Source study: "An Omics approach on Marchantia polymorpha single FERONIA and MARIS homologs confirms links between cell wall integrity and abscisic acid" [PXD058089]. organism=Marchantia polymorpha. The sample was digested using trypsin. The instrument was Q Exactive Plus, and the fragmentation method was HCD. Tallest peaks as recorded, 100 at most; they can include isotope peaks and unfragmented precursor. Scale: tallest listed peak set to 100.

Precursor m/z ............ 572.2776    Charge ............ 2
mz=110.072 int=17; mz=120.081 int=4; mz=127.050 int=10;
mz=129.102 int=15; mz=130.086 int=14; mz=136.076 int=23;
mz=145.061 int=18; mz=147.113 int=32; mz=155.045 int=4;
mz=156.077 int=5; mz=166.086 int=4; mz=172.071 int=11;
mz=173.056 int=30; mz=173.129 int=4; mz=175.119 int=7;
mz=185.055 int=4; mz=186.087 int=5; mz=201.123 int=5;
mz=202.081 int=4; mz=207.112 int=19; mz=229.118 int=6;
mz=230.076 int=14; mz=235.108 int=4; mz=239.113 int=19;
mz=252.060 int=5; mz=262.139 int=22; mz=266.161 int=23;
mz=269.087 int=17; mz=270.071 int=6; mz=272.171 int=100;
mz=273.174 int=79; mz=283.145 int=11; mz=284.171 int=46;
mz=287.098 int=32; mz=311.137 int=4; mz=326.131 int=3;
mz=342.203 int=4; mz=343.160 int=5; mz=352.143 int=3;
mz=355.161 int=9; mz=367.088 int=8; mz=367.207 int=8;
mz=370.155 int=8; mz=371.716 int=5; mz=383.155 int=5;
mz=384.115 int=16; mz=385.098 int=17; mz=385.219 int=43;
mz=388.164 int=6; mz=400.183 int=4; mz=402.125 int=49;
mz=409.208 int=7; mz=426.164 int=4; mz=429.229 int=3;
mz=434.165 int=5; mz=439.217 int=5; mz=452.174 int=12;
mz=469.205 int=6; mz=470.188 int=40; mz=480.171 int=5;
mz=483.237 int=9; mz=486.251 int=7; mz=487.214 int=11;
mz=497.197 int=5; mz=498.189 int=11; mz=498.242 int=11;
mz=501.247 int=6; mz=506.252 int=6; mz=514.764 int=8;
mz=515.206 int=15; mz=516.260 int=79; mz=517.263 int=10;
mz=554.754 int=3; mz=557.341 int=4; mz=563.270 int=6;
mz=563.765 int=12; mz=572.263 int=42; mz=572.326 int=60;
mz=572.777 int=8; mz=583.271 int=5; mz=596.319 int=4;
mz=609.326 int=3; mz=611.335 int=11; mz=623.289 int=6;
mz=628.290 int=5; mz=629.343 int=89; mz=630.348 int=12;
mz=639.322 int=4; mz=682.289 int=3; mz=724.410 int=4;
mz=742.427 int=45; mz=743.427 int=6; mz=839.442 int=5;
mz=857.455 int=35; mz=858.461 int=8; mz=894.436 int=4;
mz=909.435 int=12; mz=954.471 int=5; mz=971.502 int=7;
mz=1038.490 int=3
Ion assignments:
y1 +K: 147.11
y2 +H: 284.17
y3 +T: 385.22
y4 +M: 516.26
y5 +I: 629.34
y6 +L: 742.43
y6^2: 371.72
y7 +D: 857.46
y7^2: 429.23
y8 +N: 971.50
y8^2: 486.25
y9^2 +G: 514.76
b2 +DG: 173.06
b3 +N: 287.10
b4 +D: 402.13
b5 +L: 515.21
b6 +I: 628.29
y1-18: 129.10
y1-17: 130.09
y2-18: 266.16
y3-18: 367.21
y5-18: 611.34
y6-18: 724.41
y7-18: 839.44
y8-17: 954.47
y9-17^2: 506.25
b2-18: 155.05
b3-18: 269.09
b3-17: 270.07
b4-18: 384.12
b4-17: 385.10
b5-18: 497.20
a2: 145.06
a5: 487.21
precursor-18^2: 563.27
precursor-17^2: 563.77
internal GN: 172.07
internal DL-28: 201.12
internal ND-28: 202.08
internal DL: 229.12
internal ND: 230.08
internal TH: 239.11
internal DLI: 342.20
internal NDL: 343.16
internal MTH-18: 352.14
internal MTH: 370.16
internal GNDL: 400.18
internal IMTH: 483.24
immonium H: 110.07
y4 iso1: 517.26
y5 iso1: 630.35
y6 iso1: 743.43
y7 iso1: 858.46
Likeliest peptide: DGNDLIMTHK (confidence 0.99)
Elemental formula: C47H78N14O17S; Bonds covered: 9 of 9; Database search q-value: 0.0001; Precursor neutral mass: 1142.541 Da; Order taken from the database: none